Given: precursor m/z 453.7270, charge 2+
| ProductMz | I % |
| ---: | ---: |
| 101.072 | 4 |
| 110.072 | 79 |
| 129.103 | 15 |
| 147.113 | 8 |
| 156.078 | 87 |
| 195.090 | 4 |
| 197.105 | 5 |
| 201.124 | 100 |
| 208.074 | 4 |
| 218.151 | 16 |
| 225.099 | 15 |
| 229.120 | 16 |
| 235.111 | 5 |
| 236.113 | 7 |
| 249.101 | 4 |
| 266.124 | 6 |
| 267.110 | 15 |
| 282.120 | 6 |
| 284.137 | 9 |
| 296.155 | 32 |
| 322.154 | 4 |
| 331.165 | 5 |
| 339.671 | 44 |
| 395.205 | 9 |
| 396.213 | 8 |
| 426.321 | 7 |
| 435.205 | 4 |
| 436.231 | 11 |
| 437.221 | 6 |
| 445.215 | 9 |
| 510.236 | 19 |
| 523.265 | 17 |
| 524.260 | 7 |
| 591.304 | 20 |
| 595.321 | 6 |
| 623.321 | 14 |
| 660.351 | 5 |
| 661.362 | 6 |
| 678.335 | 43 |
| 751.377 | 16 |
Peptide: DISHGIQH - 0.99
Backbone bonds with an ion: 6 of 7; Organism: Acididesulfobacillus acetoxydans; Observed mass: 905.439 Da; Peptide ends: one end was not made by the enzyme; Stretches of unproven order: H4-G5
Matched peaks: [(101.072, "imm. Q"), (110.072, "imm. H"), (156.078, "y1"), (195.090, "internal-HG"), (197.105, "internal-SH-CO"), (201.124, "a2"), (225.099, "internal-SH"), (229.120, "b2"), (266.124, "y2-H2O"), (267.110, "y2-NH3"), (282.120, "internal-SHG"), (284.137, "y2"), (296.155, "y5++"), (339.671, "y6++"), (395.205, "internal-ISHG"), (396.213, "y7++"), (435.205, "b4-H2O"), (436.231, "y4-H2O"), (437.221, "y4-NH3"), (445.215, "prec-NH3++"), (510.236, "b5"), (591.304, "y5"), (595.321, "a6"), (623.321, "b6"), (678.335, "y6"), (751.377, "b7")]

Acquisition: Source species: Acididesulfobacillus acetoxydans. Protease: trypsin. Instrument used: Orbitrap Exploris 480. Fragmentation used: HCD.